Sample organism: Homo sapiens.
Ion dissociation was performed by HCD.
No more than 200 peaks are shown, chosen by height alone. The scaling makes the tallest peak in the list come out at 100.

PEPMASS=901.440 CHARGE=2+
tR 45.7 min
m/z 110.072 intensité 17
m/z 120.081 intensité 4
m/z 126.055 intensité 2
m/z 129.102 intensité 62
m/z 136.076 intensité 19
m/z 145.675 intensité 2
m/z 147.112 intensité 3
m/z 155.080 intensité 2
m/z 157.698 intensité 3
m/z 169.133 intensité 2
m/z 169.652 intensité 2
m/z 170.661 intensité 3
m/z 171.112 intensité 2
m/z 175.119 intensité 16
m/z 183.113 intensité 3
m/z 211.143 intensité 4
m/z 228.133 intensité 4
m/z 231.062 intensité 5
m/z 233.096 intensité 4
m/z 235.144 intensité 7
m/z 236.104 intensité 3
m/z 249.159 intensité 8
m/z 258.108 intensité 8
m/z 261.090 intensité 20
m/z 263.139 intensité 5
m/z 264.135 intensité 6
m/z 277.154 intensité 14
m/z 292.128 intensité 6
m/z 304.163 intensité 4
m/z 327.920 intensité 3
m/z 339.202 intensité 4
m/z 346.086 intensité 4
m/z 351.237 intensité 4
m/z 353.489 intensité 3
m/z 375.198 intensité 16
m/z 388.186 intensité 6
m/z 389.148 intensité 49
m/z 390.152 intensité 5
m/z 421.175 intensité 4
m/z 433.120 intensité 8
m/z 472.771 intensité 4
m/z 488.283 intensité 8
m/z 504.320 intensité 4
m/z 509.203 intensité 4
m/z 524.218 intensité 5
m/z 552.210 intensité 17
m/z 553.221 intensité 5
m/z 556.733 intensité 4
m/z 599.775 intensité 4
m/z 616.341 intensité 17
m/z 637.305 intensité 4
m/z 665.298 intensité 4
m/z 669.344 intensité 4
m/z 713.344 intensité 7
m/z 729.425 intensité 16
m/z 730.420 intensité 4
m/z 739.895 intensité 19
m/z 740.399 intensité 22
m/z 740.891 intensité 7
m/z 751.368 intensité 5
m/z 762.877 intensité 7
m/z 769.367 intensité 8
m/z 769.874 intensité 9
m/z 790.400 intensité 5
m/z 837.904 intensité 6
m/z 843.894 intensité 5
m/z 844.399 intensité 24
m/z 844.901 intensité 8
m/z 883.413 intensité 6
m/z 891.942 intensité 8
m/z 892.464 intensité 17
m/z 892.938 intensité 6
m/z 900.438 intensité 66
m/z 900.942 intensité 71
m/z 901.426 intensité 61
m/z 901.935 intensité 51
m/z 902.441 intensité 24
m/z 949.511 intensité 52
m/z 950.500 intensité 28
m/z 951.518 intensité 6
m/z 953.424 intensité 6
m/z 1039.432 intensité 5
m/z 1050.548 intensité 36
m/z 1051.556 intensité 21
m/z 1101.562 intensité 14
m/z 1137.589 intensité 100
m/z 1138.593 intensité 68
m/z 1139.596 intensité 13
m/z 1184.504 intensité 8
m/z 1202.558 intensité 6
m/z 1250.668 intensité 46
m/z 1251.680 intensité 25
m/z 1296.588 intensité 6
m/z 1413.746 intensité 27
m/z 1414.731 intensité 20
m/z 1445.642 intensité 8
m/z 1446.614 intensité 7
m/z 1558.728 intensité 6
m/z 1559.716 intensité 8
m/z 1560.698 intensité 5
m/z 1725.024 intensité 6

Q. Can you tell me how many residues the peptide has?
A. Number of residues: 15.

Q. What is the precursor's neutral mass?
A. The neutral mass is 1800.865 Da, from (m/z − 1.00728) × 2.

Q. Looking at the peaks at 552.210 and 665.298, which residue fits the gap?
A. The spacing comes out at 113.088. That corresponds to leucine or isoleucine (L/I), residue mass 113.084.

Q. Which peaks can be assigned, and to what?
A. {"175.119": "y1", "304.163": "y2", "375.198": "y3", "488.283": "y4", "616.341": "y5", "729.425": "y6", "949.511": "y8", "1050.548": "y9", "1137.589": "y10", "1250.668": "y11", "1413.746": "y12", "261.090": "b2", "389.148": "b3", "552.210": "b4", "665.298": "b5", "762.877": "y13-NH3(2+)", "1296.588": "b11-H2O", "233.096": "a2", "524.218": "a4", "637.305": "a5", "249.159": "int(YL-CO)", "258.108": "int(EQ)", "264.135": "int(QY-CO)", "277.154": "int(YL)", "292.128": "int(QY)", "136.076": "immonium Y", "390.152": "b3 13C", "1051.556": "y9 13C", "1138.593": "y10 13C", "1139.596": "y10 13C2", "1251.680": "y11 13C"}

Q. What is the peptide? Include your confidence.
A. MEQYLSTGYLQIAER - 99%